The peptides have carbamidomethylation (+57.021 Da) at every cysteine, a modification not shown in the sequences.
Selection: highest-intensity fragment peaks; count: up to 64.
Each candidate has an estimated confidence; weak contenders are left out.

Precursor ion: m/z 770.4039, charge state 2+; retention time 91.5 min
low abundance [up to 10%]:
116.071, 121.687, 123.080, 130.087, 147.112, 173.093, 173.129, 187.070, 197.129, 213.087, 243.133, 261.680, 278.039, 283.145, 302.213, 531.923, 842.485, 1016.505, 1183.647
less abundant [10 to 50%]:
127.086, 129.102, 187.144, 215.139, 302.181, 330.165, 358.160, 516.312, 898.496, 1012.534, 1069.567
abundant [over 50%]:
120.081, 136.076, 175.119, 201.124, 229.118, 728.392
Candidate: DIELGNGLPDIIDR (very strong)
Modifications: none
Molecular formula: C66H110N18O24
Calculated mass: 1538.7940 Da
Error: -0.5 ppm
Explained intensity: 59%
Bond coverage: 8 of 13
Protein: Methyltransferase (PTTT1_LOCUS47753, A0A8J9X895)
Organism: Phaeodactylum tricornutum
Precursor neutral mass: 1538.793 Da
Assigned peaks: a(2) at 201.12, y(1) at 175.12, y(6) at 728.39, b(2) at 229.12, y(10) at 1069.57, a(3) at 330.17, b(3) at 358.16, y(4) at 516.31, internal IE-CO at 215.14, y(8) at 898.50, y(9) at 1012.53, internal PD at 213.09, internal IE at 243.13

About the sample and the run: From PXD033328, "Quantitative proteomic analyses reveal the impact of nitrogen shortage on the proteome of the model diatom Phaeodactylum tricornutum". The biological material was derived from Phaeodactylum tricornutum. Experimental condition: strain: Pt1 CCMP2561; material: cells; time: 7 days. Peptides were produced with trypsin as the protease. Precursors were fragmented using HCD; instrument: Q Exactive HF.